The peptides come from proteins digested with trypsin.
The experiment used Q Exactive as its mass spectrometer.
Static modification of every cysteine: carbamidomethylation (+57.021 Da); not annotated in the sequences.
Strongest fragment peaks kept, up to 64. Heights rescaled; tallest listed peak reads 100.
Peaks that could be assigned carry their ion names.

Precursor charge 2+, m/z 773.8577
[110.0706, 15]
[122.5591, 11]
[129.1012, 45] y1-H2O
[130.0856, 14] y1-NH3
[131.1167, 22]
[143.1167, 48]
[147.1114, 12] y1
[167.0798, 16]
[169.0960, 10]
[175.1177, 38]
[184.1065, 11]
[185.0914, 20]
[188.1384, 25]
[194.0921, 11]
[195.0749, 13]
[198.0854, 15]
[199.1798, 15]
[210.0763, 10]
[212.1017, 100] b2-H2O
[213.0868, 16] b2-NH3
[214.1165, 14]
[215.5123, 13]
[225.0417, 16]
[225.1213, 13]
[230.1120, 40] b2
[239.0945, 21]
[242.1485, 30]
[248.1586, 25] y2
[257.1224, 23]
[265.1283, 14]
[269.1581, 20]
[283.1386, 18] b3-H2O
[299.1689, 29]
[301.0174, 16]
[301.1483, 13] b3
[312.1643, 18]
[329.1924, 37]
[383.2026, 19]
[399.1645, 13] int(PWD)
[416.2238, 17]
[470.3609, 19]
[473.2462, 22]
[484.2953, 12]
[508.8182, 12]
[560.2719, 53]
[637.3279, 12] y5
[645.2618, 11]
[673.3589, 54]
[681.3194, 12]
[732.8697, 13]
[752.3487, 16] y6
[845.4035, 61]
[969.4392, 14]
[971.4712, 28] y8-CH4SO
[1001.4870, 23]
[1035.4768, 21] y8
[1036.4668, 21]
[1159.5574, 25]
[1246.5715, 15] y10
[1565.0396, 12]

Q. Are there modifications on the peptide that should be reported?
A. Affirmative: oxidation on M9.

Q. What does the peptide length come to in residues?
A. Number of residues: 13.

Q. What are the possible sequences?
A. QTAPNPWDM(+15.99)IETK
Est. probability: 0.99
Next best: none

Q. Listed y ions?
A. y1, y2, y5, y6, y8 and y10.

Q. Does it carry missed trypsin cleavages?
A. Zero.

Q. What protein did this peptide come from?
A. Small ribosomal subunit protein bS1 (rpsA, A0A0K2G782), residues 356 to 368.

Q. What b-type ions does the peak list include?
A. b2 and b3.